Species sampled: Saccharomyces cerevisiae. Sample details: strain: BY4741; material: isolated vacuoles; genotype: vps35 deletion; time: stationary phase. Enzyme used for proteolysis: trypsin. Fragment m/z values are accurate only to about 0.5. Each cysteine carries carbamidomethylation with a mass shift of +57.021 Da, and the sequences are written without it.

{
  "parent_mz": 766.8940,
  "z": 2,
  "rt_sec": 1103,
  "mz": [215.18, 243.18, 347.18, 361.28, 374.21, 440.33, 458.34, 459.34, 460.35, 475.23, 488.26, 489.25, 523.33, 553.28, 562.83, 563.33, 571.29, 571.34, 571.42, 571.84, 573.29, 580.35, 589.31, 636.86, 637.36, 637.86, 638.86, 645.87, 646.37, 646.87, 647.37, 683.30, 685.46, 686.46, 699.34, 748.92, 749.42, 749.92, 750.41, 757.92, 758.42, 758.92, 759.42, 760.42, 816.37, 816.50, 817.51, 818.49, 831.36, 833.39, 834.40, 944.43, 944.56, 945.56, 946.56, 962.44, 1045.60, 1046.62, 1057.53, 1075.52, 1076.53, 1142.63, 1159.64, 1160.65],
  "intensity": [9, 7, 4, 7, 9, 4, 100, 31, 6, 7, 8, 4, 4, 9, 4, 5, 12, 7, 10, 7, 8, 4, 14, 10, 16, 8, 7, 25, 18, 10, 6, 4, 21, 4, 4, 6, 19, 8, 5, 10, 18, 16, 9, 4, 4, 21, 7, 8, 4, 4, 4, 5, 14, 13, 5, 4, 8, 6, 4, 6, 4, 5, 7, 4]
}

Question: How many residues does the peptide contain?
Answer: 13 residues.

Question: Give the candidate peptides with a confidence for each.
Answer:
1. EIMNTQMNIPTLK - almost certain

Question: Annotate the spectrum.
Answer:
* 215.18 = a2
* 361.28 = y3
* 374.21 = b3
* 440.33 = y4-H2O
* 458.34 = y4
* 459.34 = y4 iso1
* 488.26 = b4
* 523.33 = y9(2+)
* 571.42 = y5
* 580.35 = y10(2+)
* 589.31 = b5
* 636.86 = y11-H2O(2+)
* 645.87 = y11(2+)
* 685.46 = y6
* 686.46 = y6 iso1
* 699.34 = b6-H2O
* 757.92 = p-H2O(2+)
* 816.50 = y7
* 817.51 = y7 iso1
* 831.36 = b7-NH3
* 944.43 = b8-H2O
* 944.56 = y8
* 962.44 = b8
* 1045.60 = y9
* 1046.62 = y9 iso1
* 1057.53 = b9-H2O
* 1075.52 = b9
* 1076.53 = b9 iso1
* 1142.63 = y10-NH3
* 1159.64 = y10
* 1160.65 = y10 iso1

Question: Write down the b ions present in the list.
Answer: b3, b4, b5, b8 and b9.

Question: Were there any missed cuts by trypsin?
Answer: None present.